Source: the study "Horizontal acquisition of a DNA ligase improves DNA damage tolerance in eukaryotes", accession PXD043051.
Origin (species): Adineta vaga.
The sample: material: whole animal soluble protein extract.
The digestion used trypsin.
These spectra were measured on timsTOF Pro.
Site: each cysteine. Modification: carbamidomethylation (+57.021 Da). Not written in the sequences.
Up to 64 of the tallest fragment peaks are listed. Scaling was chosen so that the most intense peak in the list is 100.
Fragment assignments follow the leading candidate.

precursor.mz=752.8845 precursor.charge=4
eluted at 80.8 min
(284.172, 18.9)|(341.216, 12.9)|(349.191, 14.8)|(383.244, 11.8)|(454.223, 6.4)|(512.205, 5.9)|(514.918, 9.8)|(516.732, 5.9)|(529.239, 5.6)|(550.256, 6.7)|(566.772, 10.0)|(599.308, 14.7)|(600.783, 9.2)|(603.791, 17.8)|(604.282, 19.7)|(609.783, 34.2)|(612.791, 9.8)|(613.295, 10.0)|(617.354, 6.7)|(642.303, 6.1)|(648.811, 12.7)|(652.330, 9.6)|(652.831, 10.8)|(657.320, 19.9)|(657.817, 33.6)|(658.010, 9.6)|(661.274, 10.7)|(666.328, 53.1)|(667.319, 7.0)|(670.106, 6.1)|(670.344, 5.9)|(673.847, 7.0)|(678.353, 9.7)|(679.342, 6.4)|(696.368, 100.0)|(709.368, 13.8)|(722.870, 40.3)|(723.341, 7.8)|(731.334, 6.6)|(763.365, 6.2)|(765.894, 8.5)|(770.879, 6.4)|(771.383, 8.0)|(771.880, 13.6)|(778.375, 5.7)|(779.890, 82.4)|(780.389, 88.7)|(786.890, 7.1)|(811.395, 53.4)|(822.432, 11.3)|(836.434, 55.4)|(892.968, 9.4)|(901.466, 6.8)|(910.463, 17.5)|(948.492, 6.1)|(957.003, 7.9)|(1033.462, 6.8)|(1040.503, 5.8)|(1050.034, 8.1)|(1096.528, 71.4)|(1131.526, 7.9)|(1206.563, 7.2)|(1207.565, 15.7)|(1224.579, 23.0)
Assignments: 284.172: y2 +HK; 383.244: y3 +V; 599.308: y5 +SE; 696.368: y6 +P; 811.395: y7 +D; 910.463: y8 +V; 1096.528: y10 +GE; 1224.579: y11 +Q; 612.791: y11 2+; 709.368: b6; 516.732: b8 2+ +CY; 1131.526: b9 +V; 609.783: b10 2+ +S; 666.328: b11 2+ +I; 722.870: b12 2+ +L; 779.890: b13 2+ +N; 836.434: b14 2+ +I; 892.968: b15 2+ +I; 957.003: b16 2+ +Q; 1050.034: b18 2+ +GE; 678.353: y6-H2O; 679.342: y6-NH3; 1206.563: y11-H2O; 1207.565: y11-NH3; 603.791: y11-H2O 2+; 604.282: y11-NH3 2+; 600.783: b10-H2O 2+; 657.320: b11-H2O 2+; 657.817: b11-NH3 2+; 770.879: b13-H2O 2+; 771.383: b13-NH3 2+; 948.492: b16-NH3 2+; 341.216: internal ILN; 613.295: y11 2+ isotope; 771.880: b13-NH3 2+ isotope; 780.389: b13 2+ isotope
Suggested sequence: DKNITHCYVSILNIIQGEVDPSEVHK
Reliability: weak
Alternatives: DKNLTHCYVSILNIIQGEVDPSEVHK (weak)
The sequence fits with Ile and with Leu.